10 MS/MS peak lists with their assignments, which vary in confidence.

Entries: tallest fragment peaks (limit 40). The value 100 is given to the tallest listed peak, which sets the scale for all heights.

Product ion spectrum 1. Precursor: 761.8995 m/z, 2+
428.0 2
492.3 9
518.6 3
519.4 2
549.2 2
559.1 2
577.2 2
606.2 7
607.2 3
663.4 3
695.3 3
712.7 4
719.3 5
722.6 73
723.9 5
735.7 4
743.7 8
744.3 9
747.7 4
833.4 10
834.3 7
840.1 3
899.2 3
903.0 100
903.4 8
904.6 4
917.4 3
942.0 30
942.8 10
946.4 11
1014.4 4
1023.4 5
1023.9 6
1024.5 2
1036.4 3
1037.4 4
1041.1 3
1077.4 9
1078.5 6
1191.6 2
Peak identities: 428.0 [b5-H2O], 492.3 [y4], 549.2 [a6], 559.1 [b6-H2O], 577.2 [b6], 606.2 [y5], 607.2 [y5 iso1], 719.3 [y6], 833.4 [y7], 917.4 [b9], 946.4 [y8], 1014.4 [b10-NH3], 1077.4 [y9], 1078.5 [y9 iso1]
Candidates:
1. SSGTLMINLNPTFK 90%
Mods: none
Backbone bonds with an ion: 6 of 13
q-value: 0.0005
Order not shown by the fragments: S1-L5, P11-K14

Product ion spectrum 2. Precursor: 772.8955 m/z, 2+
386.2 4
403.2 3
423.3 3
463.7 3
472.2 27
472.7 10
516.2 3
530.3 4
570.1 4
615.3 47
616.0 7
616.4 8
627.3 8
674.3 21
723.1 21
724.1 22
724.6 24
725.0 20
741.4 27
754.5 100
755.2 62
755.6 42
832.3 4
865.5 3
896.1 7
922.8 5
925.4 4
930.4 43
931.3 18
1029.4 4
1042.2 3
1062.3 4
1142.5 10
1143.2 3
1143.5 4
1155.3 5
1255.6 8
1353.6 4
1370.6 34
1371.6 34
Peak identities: 386.2 [y3-NH3], 403.2 [y3], 472.2 [y8++], 516.2 [y4], 530.3 [y9++], 615.3 [y5], 741.4 [b6-NH3], 925.4 [y8-H2O], 930.4 [b8], 931.3 [b8 iso1], 1029.4 [b9], 1142.5 [b10], 1255.6 [b11], 1353.6 [b12-NH3], 1370.6 [b12], 1371.6 [b12 iso1]
Candidates:
1. IMQNDRGDVIIDR 99%
Mods: none
Backbone bonds with an ion: 7 of 12
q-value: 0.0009
Order not shown by the fragments: I1-N4, R6-D8

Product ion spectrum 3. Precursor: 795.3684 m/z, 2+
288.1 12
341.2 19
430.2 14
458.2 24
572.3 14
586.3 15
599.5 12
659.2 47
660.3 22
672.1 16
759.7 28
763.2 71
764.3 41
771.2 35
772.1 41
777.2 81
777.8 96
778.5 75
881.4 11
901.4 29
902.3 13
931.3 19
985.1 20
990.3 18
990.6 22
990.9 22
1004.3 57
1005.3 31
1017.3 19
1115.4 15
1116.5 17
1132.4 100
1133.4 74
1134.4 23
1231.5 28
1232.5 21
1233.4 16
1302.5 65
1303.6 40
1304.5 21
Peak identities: 288.1 [b2], 341.2 [b3-H2O], 430.2 [a4], 458.2 [b4], 572.3 [y4], 586.3 [b5], 659.2 [y5], 660.3 [y5 iso1], 901.4 [y7], 902.3 [y7 iso1], 931.3 [b8], 1004.3 [y8], 1005.3 [y8 iso1], 1115.4 [y9-NH3 or b10-H2O], 1116.5 [b10-NH3], 1132.4 [y9], 1231.5 [y10], 1232.5 [y10 iso1], 1302.5 [y11], 1303.6 [y11 iso1]
Candidates:
1. WTAVQCLESDYFK 90%

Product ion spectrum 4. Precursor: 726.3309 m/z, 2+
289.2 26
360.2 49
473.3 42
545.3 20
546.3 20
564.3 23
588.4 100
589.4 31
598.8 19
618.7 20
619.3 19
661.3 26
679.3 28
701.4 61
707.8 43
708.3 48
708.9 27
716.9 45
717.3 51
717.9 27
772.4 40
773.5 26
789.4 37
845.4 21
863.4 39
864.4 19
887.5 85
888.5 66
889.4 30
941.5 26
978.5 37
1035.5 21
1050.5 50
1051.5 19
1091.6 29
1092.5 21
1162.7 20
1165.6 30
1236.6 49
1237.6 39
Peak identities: 619.3 [y5-NH3], 717.3 [precursor-H2O++], 941.5 [y8], 1091.6 [b9], 1092.5 [b9 iso1]
Candidates:
1. MSYETTCQFLTK 60%
2. anything else 40%

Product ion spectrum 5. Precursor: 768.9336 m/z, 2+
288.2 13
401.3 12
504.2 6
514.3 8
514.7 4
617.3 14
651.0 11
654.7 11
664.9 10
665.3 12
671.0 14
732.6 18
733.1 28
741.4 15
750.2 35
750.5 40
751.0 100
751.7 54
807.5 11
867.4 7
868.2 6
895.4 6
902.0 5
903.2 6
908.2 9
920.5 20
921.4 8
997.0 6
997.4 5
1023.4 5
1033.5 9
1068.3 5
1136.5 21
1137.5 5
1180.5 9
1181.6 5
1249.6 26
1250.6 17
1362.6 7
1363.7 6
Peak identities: 288.2 [y2], 401.3 [y3], 504.2 [b4], 514.3 [y4], 617.3 [b5], 654.7 [y10++], 867.4 [a7], 895.4 [b7], 920.5 [y7], 921.4 [y7 iso1], 1023.4 [b8], 1033.5 [y8], 1136.5 [b9], 1137.5 [b9 iso1], 1180.5 [y9], 1181.6 [y9 iso1], 1249.6 [b10], 1250.6 [b10 iso1], 1362.6 [b11], 1363.7 [b11 iso1]
Candidates:
1. DLQFLFMQLLLR 99%
Mods: none
Backbone bonds with an ion: 9 of 11
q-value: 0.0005
Order not shown by the fragments: D1-L2, F6-M7

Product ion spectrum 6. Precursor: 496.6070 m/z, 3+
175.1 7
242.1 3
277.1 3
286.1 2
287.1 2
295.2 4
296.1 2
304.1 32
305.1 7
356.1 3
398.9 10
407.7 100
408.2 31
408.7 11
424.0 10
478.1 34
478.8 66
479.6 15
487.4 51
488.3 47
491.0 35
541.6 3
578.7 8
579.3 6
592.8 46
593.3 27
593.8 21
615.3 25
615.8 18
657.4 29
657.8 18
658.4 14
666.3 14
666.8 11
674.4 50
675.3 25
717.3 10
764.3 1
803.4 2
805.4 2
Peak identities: 175.1 [y1], 286.1 [y2-H2O], 304.1 [y2], 398.9 [y7-H2O++], 407.7 [y7++], 479.6 [b10++], 491.0 [precursor-H2O+++], 578.7 [y11++], 592.8 [b12++], 657.4 [b13++], 674.4 [b7], 675.3 [b7 iso1]
Candidates:
1. TETVAATGNIIIER 90%
Mods: none
Backbone bonds with an ion: 5 of 13
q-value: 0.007
Order not shown by the fragments: T1-T3, V4-T7, G8-I10

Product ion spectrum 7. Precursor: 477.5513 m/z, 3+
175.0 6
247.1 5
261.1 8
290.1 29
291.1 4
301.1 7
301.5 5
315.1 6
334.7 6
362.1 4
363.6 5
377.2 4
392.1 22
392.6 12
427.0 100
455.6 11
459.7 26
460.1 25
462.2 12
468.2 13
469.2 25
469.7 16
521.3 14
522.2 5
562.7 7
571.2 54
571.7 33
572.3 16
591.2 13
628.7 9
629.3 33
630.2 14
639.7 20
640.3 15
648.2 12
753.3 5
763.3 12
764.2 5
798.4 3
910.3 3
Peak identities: 175.0 [y1], 261.1 [b4++], 290.1 [y2], 334.7 [b5++], 392.1 [b6++], 455.6 [y8++], 462.2 [y4], 521.3 [b4], 522.2 [b4 iso1], 571.2 [b10++], 591.2 [y5], 628.7 [b11++ or y11-H2O++], 648.2 [y6], 763.3 [y7], 764.2 [y7 iso1], 910.3 [y8]
Candidates:
1. RQVHFDGEGDDR 99%
Mods: none
Backbone bonds with an ion: 7 of 11
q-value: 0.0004
Order not shown by the fragments: R1-H4, G9-D10

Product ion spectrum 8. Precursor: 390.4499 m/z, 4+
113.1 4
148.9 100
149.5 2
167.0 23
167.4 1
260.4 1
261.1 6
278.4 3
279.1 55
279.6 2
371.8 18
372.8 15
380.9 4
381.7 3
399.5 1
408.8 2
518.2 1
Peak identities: 279.1 [y4++], 371.8 [b7-H2O++], 380.9 [b7++]
Candidates:
1. FDVTPTVQDYVFK 60%
2. anything else 40%

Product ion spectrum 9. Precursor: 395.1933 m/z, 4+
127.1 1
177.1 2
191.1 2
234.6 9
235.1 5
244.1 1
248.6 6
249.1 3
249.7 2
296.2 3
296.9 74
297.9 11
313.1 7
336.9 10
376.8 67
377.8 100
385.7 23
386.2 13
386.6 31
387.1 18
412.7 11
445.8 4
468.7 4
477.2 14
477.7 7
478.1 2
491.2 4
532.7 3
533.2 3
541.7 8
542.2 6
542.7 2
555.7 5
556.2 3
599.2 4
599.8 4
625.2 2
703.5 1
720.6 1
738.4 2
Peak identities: 234.6 [y3++], 248.6 [b4++], 477.2 [y7++], 491.2 [b8++], 541.7 [y8++], 555.7 [b9++], 599.2 [y9++], 625.2 [b5], 738.4 [b6]
Candidates:
1. SRHDEIENEHRR 90%
Mods: none
Backbone bonds with an ion: 6 of 11
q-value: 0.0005
Order not shown by the fragments: S1-H3, E7-N8, H10-R12

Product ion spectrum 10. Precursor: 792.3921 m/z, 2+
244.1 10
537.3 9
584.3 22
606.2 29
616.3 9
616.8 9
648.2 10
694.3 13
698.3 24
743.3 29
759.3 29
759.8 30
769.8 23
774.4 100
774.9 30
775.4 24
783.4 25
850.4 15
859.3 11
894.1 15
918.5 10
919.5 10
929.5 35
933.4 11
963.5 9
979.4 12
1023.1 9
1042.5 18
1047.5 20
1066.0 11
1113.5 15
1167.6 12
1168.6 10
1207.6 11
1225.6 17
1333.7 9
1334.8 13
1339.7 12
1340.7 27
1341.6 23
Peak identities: 244.1 [y2], 537.3 [b4], 783.4 [precursor-H2O++], 933.4 [y8], 1047.5 [y9], 1207.6 [b10-H2O], 1225.6 [b10], 1340.7 [b11], 1341.6 [b11 iso1]
Candidates:
1. FFLENSVM[Oxidation]QIDPK 90%
Mods: oxidation on M8
Backbone bonds with an ion: 4 of 12
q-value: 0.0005
Order not shown by the fragments: F1-E4, S6-I10, P12-K13

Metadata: This one is from Saccharomyces cerevisiae. The proteins underwent trypsin digestion. The experiment used Orbitrap Eclipse as its mass spectrometer. Expect fragment mass errors of up to 0.5 m/z.